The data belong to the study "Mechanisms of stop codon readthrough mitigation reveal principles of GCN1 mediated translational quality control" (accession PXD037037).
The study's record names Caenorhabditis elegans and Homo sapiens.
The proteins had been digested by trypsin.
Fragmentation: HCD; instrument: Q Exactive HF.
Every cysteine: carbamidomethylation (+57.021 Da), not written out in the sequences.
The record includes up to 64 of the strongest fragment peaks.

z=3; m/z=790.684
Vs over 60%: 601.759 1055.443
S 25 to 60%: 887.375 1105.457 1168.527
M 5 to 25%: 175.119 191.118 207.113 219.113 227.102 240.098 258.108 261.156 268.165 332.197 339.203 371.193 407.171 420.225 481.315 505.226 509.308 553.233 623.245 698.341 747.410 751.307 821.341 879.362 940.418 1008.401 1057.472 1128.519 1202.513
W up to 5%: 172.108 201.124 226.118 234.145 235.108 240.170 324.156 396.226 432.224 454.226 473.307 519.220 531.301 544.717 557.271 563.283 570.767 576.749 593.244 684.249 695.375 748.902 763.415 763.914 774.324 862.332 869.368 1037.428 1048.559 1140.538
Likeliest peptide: AYTGREFDDLPPEQQ(deam)SEACR
Match probability: 40%
Also possible: none in contention
What each peak is: 175.119 y1, 751.307 y6, 879.362 y7, 1008.401 y8, 1105.457 y9, 553.233 y9 2+, 1202.513 y10, 601.759 y10 2+, 235.108 b2, 940.418 b8, 1055.443 b9, 1168.527 b10, 862.332 y7-NH3, 544.717 y9-NH3 2+, 593.244 y10-NH3 2+, 1037.428 b9-H2O, 519.220 b9-H2O 2+, 207.113 a2, 1140.538 a10, 227.102 internal-PE, 240.098 internal-EQ-H2O, 258.108 internal-EQ, 324.156 internal-PPE